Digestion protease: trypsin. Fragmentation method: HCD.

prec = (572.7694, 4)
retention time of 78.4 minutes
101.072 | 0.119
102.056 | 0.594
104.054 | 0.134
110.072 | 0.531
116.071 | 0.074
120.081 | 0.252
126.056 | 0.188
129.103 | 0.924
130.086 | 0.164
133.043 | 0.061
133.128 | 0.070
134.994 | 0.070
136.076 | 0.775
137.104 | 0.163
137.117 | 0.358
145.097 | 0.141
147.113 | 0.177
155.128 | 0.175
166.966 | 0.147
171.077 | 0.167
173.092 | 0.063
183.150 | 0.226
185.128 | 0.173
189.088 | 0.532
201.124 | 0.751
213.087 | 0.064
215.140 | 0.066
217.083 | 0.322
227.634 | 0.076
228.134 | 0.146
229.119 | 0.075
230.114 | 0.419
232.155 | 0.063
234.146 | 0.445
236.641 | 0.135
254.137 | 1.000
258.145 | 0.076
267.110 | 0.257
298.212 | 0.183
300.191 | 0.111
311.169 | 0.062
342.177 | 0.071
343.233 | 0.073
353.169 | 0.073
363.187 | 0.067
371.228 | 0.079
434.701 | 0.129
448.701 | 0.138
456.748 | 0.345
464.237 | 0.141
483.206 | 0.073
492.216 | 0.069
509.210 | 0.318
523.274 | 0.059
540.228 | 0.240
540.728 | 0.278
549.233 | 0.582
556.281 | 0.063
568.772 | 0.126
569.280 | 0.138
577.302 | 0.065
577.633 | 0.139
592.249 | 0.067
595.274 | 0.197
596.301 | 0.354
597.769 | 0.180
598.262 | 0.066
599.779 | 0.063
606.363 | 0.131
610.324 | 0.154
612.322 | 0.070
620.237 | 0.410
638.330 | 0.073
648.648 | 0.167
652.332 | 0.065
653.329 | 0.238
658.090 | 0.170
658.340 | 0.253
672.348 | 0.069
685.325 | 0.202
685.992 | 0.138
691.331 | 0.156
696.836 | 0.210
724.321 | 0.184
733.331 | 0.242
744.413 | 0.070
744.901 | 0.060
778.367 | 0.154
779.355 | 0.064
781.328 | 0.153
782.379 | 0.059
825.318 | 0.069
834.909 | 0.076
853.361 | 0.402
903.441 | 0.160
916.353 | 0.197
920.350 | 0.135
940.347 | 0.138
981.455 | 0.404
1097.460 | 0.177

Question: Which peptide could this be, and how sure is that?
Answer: SEEHHLYSNPIKEEMTESK
Confidence in the match: 99%

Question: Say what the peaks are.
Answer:
102.056: imm. E
104.054: imm. M
110.072: imm. H
129.103: y_1-H2O
130.086: y_1-NH3
136.076: imm. Y
147.113: y_1
173.092: y_3-H2O++
189.088: a_2
217.083: b_2
234.146: y_2
258.145: int(KE)
267.110: int(EH)
363.187: y_3
371.228: int(IKE)
448.701: b_7++
464.237: y_4
483.206: b_8-H2O++
492.216: b_8++
540.228: b_9-H2O++
540.728: b_9-NH3++
549.233: b_9++
592.249: a_5
595.274: y_5
596.301: y_10++
597.769: b_10++
620.237: b_5
653.329: y_11++
691.331: y_17+++
696.836: y_12++
724.321: y_6
733.331: b_6
778.367: y_13++
834.909: y_14++
853.361: y_7
903.441: y_15++
981.455: y_8
1097.460: b_9

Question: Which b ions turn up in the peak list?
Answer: b2, b5, b6, b7, b8, b9 and b10.

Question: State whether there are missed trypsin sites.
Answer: Number missed: 1, directly after K12.